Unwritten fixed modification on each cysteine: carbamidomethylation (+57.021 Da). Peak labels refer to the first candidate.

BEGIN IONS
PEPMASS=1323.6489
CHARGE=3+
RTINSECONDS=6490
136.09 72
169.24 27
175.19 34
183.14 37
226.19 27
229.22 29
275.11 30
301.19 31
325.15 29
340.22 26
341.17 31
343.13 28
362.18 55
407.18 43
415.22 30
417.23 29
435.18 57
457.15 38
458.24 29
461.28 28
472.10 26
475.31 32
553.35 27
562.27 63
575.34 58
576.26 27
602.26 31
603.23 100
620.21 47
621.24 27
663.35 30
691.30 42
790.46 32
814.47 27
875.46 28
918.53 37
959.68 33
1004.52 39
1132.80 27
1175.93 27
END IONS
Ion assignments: 603.23 is b6-NH3, 136.09 is imm. Y, 562.27 is y6, 435.18 is b4, 362.18 is y4, 620.21 is b6, 691.30 is y7, 1004.52 is y29(3+), 918.53 is y10, 475.31 is y5, 790.46 is y8, 602.26 is b6-H2O, 417.23 is b4-H2O, 1132.80 is y12, 1175.93 is y23(2+)
Sequence: VGYDANPLETDELSDYVVHSVAM(ox)TTLTLGAVESIGASK (confidence 90%)
PTMs: oxidation on M23 | Formula: C172H274N42O63S | Calculated monoisotopic mass: 3967.9249 Da | Precursor mass error: +0.0 ppm | Share of listed intensity explained: 47% | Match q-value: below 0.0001 | Organism: Mycolicibacterium smegmatis

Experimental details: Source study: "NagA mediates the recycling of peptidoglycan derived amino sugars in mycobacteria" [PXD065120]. Sample origin: Mycolicibacterium smegmatis. The sample: material: whole cells; medium: Middlebrook 7H9; time: mid-exponential phase (OD600 0.8); genotype: nagA deletion mutant. Enzymatic digestion was performed using trypsin. What were the spectra measured on? Orbitrap Fusion. Fragment masses are of low resolution, good to about 0.5 m/z.